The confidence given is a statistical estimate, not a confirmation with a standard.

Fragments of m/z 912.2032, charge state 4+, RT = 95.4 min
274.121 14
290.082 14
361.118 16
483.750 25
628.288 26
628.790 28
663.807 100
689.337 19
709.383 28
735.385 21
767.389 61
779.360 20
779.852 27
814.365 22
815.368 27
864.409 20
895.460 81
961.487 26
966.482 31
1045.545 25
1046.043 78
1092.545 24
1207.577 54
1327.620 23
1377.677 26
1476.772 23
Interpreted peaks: 735.385 = y7 | 1092.545 = y11 | 1207.577 = y12 +D | 1377.677 = y14 +AV | 689.337 = y14^2 | 1476.772 = y15 +V | 767.389 = y16^2 +G | 1045.545 = y22^2 | 709.383 = b8 | 895.460 = b10 +AD | 966.482 = b11 +A | 961.487 = y9-NH3 | 274.121 = internal MAA | 290.082 = internal C[Carbamidomethyl]E | 361.118 = internal AC[Carbamidomethyl]E
First choice: LPGEGAALADAC[Carbamidomethyl]EAMVAVMAALGVAVDGGKDSLSMAAR
Probability: 85%
Other contenders: another sequence or form [15%]
Molecular formula: C152H257N43O52S4
Monoisotopic mass: 3644.7671 Da
Mass error: +4.6 ppm
Matched intensity: 54%
Cleavages seen: 10 of 37
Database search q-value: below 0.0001
Protein: Phosphoribosylformylglycinamidine synthase (Pfas, Q5SUR0)
Location: 773-810
Protein's organism: Mus musculus

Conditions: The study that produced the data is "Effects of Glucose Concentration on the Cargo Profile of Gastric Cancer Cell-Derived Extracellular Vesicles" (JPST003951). Sample origin: Mus musculus. EVs isolated from conditioned media of GAN-KP cells; proteins analysed by LC-MS/MS on a Q Exactive and searched against SwissProt Mus musculus. Sample details: strain: GAN-KP gastric cancer cells; material: extracellular vesicles from conditioned medium. The enzyme used for digestion was trypsin. MS/MS acquired on Q Exactive.